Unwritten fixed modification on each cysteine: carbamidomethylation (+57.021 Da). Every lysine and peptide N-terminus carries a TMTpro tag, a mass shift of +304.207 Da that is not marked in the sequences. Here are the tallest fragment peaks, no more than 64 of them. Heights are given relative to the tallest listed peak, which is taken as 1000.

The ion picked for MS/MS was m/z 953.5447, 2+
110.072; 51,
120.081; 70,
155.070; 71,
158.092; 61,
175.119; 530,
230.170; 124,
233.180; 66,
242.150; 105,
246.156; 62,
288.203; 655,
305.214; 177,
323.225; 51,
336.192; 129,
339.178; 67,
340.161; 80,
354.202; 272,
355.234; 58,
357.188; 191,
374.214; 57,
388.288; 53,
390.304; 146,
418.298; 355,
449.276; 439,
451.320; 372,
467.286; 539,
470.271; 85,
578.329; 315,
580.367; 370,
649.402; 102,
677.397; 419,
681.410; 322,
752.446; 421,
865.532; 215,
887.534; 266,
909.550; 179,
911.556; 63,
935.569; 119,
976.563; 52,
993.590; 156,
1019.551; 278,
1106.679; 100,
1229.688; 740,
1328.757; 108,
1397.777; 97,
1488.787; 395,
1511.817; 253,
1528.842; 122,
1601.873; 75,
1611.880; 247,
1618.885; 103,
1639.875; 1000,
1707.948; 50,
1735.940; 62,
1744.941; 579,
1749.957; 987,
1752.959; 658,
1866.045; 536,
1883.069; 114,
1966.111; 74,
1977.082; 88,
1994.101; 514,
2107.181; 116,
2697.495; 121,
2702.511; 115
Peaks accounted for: 120.081 = F immonium, 158.092 = y1-NH3, 175.119 = y1, 288.203 = y2, 305.214 = tag ion, 390.304 = a1, 418.298 = b1, 578.329 = b2, 649.402 = a3, 677.397 = b3, 887.534 = b5, 1019.551 = y9, 1229.688 = y11, 1328.757 = y12, 1488.787 = y13, 1618.885 = b12
Best hit: ICVPIPTFASLN(+0.98)LR
Conf.: 0.75
Precursor neutral mass: 1905.075 Da

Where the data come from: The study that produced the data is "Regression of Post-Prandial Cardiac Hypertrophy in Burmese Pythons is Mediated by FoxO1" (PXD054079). Derived from Python bivittatus. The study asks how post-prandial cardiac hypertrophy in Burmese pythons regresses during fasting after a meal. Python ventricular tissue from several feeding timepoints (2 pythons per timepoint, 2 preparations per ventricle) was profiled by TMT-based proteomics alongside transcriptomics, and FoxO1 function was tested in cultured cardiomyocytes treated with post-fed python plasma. Sample details: material: heart ventricle tissue; mixed: pooled feeding timepoints (TMT multiplex). Digestion was done with trypsin. The measurements were made on Q Exactive HF-X. Charge deconvolution was applied to those fragments whose charge was readable.